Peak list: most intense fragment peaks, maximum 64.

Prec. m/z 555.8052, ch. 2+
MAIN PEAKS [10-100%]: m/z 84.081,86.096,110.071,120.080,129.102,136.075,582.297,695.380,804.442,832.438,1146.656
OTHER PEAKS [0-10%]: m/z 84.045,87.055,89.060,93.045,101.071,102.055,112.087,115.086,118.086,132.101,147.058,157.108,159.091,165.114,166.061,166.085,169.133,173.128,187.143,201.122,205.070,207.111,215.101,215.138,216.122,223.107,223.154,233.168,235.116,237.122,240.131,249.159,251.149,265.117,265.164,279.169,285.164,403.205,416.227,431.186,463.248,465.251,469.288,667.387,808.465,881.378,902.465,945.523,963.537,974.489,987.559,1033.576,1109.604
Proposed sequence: RQPAELHLF
Estimated probability: 98%
Modified residues: none
Calculated monoisotopic mass: 1109.5982 Da
Mass error: -2.1 ppm
Bonds covered: 5 of 8
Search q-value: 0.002
Protein's organism: Homo sapiens
Peak labels: [(166.085, "y1+"), (279.169, "y2+"), (416.227, "y3+"), (285.164, "b2+"), (582.297, "b5+"), (695.380, "b6+"), (832.438, "b7+"), (945.523, "b8+"), (667.387, "a6+"), (804.442, "a7+"), (223.154, "internal-LH-CO"), (251.149, "internal-LH"), (84.045, "immonium E-H2O"), (86.096, "immonium L/I"), (101.071, "immonium Q"), (102.055, "immonium E"), (110.071, "immonium H"), (112.087, "immonium R-NH3"), (120.080, "immonium F")]

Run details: The specimen is from Homo sapiens. Immunopeptidomics study profiling the HLA class I ligandome (peptides presented by HLA class I) of the colorectal cancer cell line HCT15 carrying beta-2-microglobulin (HCT15/b2m). HLA class I complexes were immunoprecipitated with the W6/32 antibody and the eluted peptides analysed by LC-MS/MS; a single run is deposited. Protease treatment was omitted before the peptides were measured. Instrument: Q Exactive.